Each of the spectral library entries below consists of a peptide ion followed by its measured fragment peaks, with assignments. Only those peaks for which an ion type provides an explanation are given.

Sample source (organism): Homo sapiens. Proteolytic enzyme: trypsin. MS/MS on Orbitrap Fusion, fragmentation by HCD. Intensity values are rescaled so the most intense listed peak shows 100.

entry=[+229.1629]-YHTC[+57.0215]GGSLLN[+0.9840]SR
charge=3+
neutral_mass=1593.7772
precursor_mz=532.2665
110.071 = 14 [imm. H] | 133.043 = 9 [imm. C(cam)] | 158.092 = 4 [y1-NH3]
175.119 = 15 [y1] | 230.170 = 13 [cleaved tag] | 262.151 = 100 [y2]
265.650 = 15 [b2^2] | 293.171 = 10 [y5-H2O^2] | 302.176 = 6 [y5^2]
307.168 = 8 [b3-H2O^2] | 316.173 = 13 [b3^2] | 365.239 = 5 [a1]
377.178 = 19 [y3] | 387.184 = 5 [b4-H2O^2] | 393.233 = 17 [b1]
396.188 = 5 [b4^2] | 424.700 = 6 [b5^2] | 453.211 = 12 [b6^2]
473.725 = 4 [y9-H2O^2] | 482.729 = 8 [y9^2] | 487.721 = 25 [b7-H2O^2]
490.261 = 16 [y4] | 496.726 = 15 [b7^2] | 502.298 = 10 [a2]
526.263 = 11 [p-H2O^3] | 530.292 = 33 [b2] | 544.262 = 6 [b8-H2O^2]
603.346 = 11 [y5] | 631.340 = 9 [b3] | 658.320 = 4 [b10-H2O^2]
667.326 = 5 [b10^2] | 690.379 = 8 [y6] | 747.400 = 12 [y7]
804.422 = 31 [y8] | 964.453 = 15 [y9] | 974.438 = 4 [b7-H2O]
Confidence in the match: 0.99

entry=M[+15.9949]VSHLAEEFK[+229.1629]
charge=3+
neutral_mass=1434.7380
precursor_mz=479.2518
102.055 = 17 [imm. E] | 110.071 = 19 [imm. H] | 120.081 = 40 [imm. F]
219.116 = 9 [a2] | 225.098 = 9 [int SH] | 230.170 = 31 [cleaved tag]
262.175 = 7 [y2^2] | 292.647 = 4 [b5^2] | 338.183 = 6 [int SHL]
376.275 = 100 [y1] | 407.204 = 14 [b4-CH4SO] | 471.202 = 13 [b4]
520.289 = 5 [b5-CH4SO] | 523.344 = 53 [y2] | 556.288 = 5 [a5]
584.286 = 7 [b5] | 634.376 = 11 [y3-H2O] | 652.387 = 23 [y3]
655.323 = 7 [b6] | 720.364 = 4 [b7-CH4SO] | 763.422 = 7 [y4-H2O]
781.430 = 18 [y4] | 784.364 = 7 [b7] | 852.465 = 10 [y5]
913.408 = 5 [b8] | 965.549 = 4 [y6]
Confidence in the match: 0.98